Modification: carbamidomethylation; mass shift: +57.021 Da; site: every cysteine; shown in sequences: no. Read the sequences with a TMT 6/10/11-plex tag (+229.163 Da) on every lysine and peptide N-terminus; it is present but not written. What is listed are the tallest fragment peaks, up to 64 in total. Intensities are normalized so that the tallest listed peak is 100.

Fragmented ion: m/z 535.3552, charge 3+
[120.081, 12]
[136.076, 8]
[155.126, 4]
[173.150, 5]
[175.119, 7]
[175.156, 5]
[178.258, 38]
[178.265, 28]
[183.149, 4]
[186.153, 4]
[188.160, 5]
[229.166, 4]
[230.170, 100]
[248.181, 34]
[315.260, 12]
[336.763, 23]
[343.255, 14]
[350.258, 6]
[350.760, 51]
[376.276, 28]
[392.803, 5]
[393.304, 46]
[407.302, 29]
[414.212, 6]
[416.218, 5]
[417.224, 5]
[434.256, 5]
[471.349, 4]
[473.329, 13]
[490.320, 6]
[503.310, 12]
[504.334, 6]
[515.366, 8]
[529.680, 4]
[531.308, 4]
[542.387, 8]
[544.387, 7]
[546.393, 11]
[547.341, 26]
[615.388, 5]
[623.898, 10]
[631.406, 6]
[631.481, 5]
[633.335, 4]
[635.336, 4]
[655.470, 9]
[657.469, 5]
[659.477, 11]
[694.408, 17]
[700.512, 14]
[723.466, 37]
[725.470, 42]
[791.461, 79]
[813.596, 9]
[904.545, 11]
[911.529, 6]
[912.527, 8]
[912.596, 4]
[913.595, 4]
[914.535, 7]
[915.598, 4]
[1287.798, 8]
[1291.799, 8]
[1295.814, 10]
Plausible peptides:
1. LKIPFGNK | 0.99
Elemental formula: C68[13C]12H133N14[15N]3O16
Calculated mass: 1603.0430 Da
Error: +0.5 ppm
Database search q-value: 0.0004
Precursor neutral mass: 1603.044 Da
Stretches of unproven order: none
Fragment ions:
230.170 → intact tag
791.461 → y5
350.760 → b2 2+
407.302 → b3 2+
376.276 → y1
547.341 → y3
694.408 → y4
343.255 → b1
700.512 → b2
120.081 → Imm-F
315.260 → a1
904.545 → y6
813.596 → b3
631.406 → y7 2+
490.320 → y2
529.680 → prec-NH3 3+

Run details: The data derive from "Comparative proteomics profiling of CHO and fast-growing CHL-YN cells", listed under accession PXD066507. Biological source: Cricetulus griseus. Recorded for this sample: tmt channels: CHO-K1-IgG cells, CHL-YN-IgG cells, lung tissue (triplicates); fraction: 23. For digestion, trypsin was used. The mass spectrometer used was Orbitrap Fusion Lumos, with HCD as the fragmentation method.